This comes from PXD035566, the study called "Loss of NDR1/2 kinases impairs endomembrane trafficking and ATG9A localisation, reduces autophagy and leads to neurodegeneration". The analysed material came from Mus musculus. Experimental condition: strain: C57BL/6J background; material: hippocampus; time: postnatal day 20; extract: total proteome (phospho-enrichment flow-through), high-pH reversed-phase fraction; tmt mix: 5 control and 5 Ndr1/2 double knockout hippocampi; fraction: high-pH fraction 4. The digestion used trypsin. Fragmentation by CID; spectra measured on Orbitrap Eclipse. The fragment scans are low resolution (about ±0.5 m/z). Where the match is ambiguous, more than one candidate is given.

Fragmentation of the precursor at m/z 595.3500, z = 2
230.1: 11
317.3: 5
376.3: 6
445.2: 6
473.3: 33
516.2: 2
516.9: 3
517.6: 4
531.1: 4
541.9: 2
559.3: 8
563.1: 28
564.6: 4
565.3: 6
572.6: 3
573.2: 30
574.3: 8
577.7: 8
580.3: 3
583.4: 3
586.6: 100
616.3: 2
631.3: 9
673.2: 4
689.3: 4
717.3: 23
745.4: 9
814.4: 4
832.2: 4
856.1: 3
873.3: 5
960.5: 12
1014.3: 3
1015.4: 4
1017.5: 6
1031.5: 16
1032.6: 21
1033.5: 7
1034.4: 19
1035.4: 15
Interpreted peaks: 376.3 (y1 +K(+229.16)) | 473.3 (y2 +P) | 574.3 (y3 +T) | 631.3 (y4 +G) | 745.4 (y5 +N) | 445.2 (b2 +(+229.16)-SQ) | 559.3 (b3 +N) | 616.3 (b4 +G) | 717.3 (b5 +T) | 814.4 (b6 +P) | 689.3 (a5) | 586.6 (precursor-H2O 2+)
Match: (+229.16)-SQNGTPK(+229.16) [99%]
Monoisotopic mass: 1188.6868 Da | Bonds covered: 5 of 6 | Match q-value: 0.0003 | From protein: Melanoma-associated antigen D1 (Maged1, Q9QYH6) | Location: 116-122 | Species: Mus musculus | Residues whose order the peaks leave open: S1-Q2